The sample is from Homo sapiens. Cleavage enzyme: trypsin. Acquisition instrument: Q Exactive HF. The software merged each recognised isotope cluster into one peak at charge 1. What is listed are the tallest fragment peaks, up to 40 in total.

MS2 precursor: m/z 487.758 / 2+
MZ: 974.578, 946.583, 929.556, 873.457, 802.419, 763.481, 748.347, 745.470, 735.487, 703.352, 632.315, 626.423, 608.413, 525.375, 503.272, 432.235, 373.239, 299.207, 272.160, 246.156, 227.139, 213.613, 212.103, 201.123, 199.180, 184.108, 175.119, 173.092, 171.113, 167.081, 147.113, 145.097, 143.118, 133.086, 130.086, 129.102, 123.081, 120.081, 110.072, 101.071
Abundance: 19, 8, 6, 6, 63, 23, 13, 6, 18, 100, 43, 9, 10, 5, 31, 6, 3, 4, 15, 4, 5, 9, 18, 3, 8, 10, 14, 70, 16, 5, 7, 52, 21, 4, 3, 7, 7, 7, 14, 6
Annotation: int AV-CO = 143.118 | a2 = 145.097 | int AV = 171.113 | b2 = 173.092 | y1 = 175.119 | y2 = 246.156 | b3 = 272.160 | y3 = 432.235 | y4 = 503.272 | y5 = 632.315 | y6 = 703.352 | y7 = 802.419 | y8 = 873.457
What it could be:
1. TAVAEAWAR, 0.99
Intensity explained: 65%
From protein: Tubulin alpha-1C chain (TUBA1C, Q9BQE3)
Residues: 382-390
Taxon: Homo sapiens
Neutral mass: 973.501 Da